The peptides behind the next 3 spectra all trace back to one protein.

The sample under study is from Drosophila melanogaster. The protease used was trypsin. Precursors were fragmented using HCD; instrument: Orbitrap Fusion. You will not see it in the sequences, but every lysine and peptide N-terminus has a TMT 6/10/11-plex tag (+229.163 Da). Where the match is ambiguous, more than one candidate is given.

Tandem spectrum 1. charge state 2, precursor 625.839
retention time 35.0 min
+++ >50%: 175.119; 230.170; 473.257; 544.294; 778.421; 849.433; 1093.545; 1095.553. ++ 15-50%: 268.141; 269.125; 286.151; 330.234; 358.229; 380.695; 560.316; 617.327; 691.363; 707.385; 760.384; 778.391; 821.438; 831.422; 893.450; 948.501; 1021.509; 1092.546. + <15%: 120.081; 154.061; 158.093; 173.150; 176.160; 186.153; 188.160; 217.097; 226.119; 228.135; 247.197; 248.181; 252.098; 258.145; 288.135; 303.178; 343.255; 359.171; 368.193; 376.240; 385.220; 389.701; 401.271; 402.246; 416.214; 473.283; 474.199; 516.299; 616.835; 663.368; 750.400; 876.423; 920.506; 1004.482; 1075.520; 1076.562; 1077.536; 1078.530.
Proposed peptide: QDAFSAVQR
ID confidence: 99%
Fragment assignments: 175.12 y_1, 303.18 y_2, 402.25 y_3, 473.28 y_4, 560.32 y_5, 707.39 y_6, 778.42 y_7, 893.45 y_8, 358.23 b_1, 473.26 b_2, 544.29 b_3, 691.36 b_4, 778.39 b_5, 849.43 b_6, 948.50 b_7, 1076.56 b_8, 158.09 y_1-NH3, 286.15 y_2-NH3, 385.22 y_3-NH3, 876.42 y_8-NH3, 760.38 b_5-H2O, 831.42 b_6-H2O, 330.23 a_1, 516.30 a_3, 663.37 a_4, 750.40 a_5, 821.44 a_6, 920.51 a_7, 616.84 p-H2O^2+, 617.33 p-NH3^2+, 228.14 internal-VQ, 258.15 internal-SAV, 120.08 Imm-F, 230.17 tag ion

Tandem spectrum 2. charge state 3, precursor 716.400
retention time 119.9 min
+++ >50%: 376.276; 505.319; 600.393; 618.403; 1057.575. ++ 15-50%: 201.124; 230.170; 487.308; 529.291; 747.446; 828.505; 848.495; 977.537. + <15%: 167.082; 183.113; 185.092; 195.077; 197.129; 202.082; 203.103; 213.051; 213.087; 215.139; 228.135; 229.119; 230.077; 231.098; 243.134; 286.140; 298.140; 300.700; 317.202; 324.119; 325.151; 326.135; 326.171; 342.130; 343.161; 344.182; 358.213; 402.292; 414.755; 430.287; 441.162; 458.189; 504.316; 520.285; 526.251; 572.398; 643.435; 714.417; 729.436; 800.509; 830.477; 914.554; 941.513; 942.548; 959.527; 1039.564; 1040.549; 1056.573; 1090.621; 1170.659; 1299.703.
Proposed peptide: SLGIDLNDLETEIEK
ID confidence: 99%
Fragment assignments: 376.28 y_1, 505.32 y_2, 618.40 y_3, 747.45 y_4, 848.50 y_5, 977.54 y_6, 1090.62 y_7, 317.20 b_1, 430.29 b_2, 487.31 b_3, 600.39 b_4, 828.51 b_6, 942.55 b_7, 1057.58 b_8, 1170.66 b_9, 1299.70 b_10, 300.70 y_3-H2O^2+, 729.44 y_4-H2O, 830.48 y_5-H2O, 959.53 y_6-H2O, 1039.56 b_8-H2O, 1040.55 b_8-NH3, 402.29 a_2, 572.40 a_4, 800.51 a_6, 914.55 a_7, 201.12 internal-ID-CO, 202.08 internal-ND-CO, 203.10 internal-ET-CO, 213.09 internal-ET-H2O, 215.14 internal-LE-CO, 228.14 internal-LN, 229.12 internal-ID, 230.08 internal-ND, 231.10 internal-ET, 243.13 internal-LE, 286.14 internal-GID, 326.17 internal-LET-H2O, 343.16 internal-DLN, 344.18 internal-LET, 458.19 internal-DLND, 230.17 tag ion

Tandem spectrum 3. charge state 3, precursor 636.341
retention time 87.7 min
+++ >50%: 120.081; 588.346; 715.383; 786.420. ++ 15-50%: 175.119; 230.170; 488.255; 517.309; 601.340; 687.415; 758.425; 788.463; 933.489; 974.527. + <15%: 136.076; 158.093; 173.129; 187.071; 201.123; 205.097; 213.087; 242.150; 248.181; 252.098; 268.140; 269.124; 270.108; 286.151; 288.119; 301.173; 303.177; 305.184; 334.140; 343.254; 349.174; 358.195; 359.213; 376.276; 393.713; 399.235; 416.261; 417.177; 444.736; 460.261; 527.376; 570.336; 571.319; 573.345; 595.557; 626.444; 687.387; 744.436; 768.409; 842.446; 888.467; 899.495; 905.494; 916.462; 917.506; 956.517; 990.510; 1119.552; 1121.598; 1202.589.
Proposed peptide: EELNAFGETVATLQR
ID confidence: 99%
Fragment assignments: 175.12 y_1, 303.18 y_2, 416.26 y_3, 517.31 y_4, 588.35 y_5, 687.42 y_6, 788.46 y_7, 917.51 y_8, 974.53 y_9, 1121.60 y_10, 359.21 b_1, 488.26 b_2, 601.34 b_3, 715.38 b_4, 786.42 b_5, 933.49 b_6, 990.51 b_7, 1119.55 b_8, 158.09 y_1-NH3, 286.15 y_2-NH3, 399.24 y_3-NH3, 570.34 y_5-H2O, 571.32 y_5-NH3, 899.50 y_8-H2O, 956.52 y_9-H2O, 768.41 b_5-H2O, 916.46 b_6-NH3, 1202.59 b_9-H2O, 460.26 a_2, 573.35 a_3, 687.39 a_4, 758.43 a_5, 905.49 a_6, 173.13 internal-TV-CO, 187.07 internal-GE, 201.12 internal-TV, 205.10 internal-FG, 242.15 internal-LQ, 270.11 internal-GET-H2O, 288.12 internal-GET, 334.14 internal-FGE, 120.08 Imm-F, 230.17 tag ion

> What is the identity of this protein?
Short stop, isoform H (shot, A1Z9J3).